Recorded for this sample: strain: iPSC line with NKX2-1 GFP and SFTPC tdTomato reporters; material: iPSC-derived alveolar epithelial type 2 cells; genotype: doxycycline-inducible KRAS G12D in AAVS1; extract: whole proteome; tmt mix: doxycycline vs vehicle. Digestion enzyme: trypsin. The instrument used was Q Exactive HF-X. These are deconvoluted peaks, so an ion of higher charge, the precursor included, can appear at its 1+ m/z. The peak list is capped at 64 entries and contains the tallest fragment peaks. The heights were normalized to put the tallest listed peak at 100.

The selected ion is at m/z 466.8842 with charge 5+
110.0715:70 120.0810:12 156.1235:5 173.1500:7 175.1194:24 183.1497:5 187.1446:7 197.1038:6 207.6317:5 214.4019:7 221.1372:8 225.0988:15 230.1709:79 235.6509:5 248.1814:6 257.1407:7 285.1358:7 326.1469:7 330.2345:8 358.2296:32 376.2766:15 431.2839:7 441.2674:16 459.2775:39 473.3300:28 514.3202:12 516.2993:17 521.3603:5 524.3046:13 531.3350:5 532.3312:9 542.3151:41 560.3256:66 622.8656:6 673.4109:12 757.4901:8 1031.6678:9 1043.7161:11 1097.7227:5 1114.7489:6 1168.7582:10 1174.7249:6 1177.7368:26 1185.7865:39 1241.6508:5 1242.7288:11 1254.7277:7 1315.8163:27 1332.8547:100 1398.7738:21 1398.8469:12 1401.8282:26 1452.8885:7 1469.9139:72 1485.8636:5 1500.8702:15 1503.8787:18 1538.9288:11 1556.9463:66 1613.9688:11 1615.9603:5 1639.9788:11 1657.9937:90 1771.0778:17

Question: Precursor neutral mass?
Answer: It is 2329.385 Da, since (m/z − 1.00728) × 5 gives that value.

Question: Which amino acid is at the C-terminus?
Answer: Arginine, i.e. R.

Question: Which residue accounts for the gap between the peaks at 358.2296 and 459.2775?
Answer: The two peaks differ by 101.0479; this matches threonine (T), residue mass 101.0477.

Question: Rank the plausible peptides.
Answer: [TMT6plex]-QTTITSHFAK[TMT6plex]GPAK[TMT6plex]R
Reliability: 0.99

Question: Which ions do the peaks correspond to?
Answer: 110.0715 imm. H, 120.0810 imm. F, 175.1194 y1, 197.1038 int SH-CO, 225.0988 int SH, 230.1709 intact tag, 257.1407 int HF-CO, 285.1358 int HF, 326.1469 int TSH, 330.2345 a1, 358.2296 b1, 431.2839 a2, 441.2674 b2-H2O, 459.2775 b2, 532.3312 a3, 542.3151 b3-H2O, 560.3256 b3, 673.4109 b4, 757.4901 y5, 1097.7227 y6-NH3, 1114.7489 y6, 1168.7582 y7-NH3, 1185.7865 y7, 1315.8163 y8-NH3, 1332.8547 y8, 1452.8885 y9-NH3, 1469.9139 y9, 1538.9288 y10-H2O, 1556.9463 y10, 1639.9788 y11-H2O, 1657.9937 y11, 1771.0778 y12

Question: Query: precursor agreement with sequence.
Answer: A theoretical m/z of 466.8841 puts the error at +0.3 ppm.

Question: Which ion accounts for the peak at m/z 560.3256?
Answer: m/z 560.3256 is b3: the first 3 residues (QTT), charge 1+.

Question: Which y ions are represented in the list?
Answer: y1, y5, y6, y7, y8, y9, y10, y11 and y12.